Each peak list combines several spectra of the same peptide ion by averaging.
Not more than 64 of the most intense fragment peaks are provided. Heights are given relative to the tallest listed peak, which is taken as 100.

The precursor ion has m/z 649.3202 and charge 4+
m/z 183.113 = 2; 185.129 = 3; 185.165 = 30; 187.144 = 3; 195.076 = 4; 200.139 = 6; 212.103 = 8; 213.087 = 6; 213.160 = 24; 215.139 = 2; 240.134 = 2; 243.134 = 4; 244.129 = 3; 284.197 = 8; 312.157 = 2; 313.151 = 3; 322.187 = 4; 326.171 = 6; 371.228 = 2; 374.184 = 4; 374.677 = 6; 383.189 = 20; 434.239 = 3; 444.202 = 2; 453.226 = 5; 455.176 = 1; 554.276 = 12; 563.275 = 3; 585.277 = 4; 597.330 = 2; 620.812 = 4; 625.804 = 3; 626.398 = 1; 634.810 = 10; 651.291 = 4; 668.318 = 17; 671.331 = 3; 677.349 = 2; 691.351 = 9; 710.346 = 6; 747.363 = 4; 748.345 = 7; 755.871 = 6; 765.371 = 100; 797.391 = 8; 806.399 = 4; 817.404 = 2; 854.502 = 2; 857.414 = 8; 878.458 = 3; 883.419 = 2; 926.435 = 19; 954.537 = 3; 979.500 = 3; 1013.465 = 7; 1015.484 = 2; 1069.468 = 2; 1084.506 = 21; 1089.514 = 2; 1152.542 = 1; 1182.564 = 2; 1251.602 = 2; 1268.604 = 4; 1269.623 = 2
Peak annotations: y2 322.187, y3 453.226, y4 554.276, y5 668.318, y6 765.371, y6^2 383.189, y7 878.458, y8 979.500, y20^4 585.277, y5-NH3 651.291, y6-H2O 747.363, y6-NH3 748.345, y6-H2O^2 374.184, y6-NH3^2 374.677, b2-NH3 240.134, b6-H2O 710.346, internal VL-CO 185.165, internal TL-CO 187.144, internal PN 212.103, internal VL 213.160, internal TL 215.139, internal IE 243.134, internal PNT 313.151, internal GTVL 371.228
Putative IDs: {"(cam)-AKEDNIEMQGTVLETLPNTMFR": "30%", "AKEDNIEM(cam)QGTVLETLPNTMFR": "30%", "AKEDNIE(cam)MQGTVLETLPNTMFR": "20%"}
Too few site-determining ions to place the modification firmly.
Protein's organism: Escherichia coli

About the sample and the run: Sample: Escherichia coli. Fragmentation was done with HCD.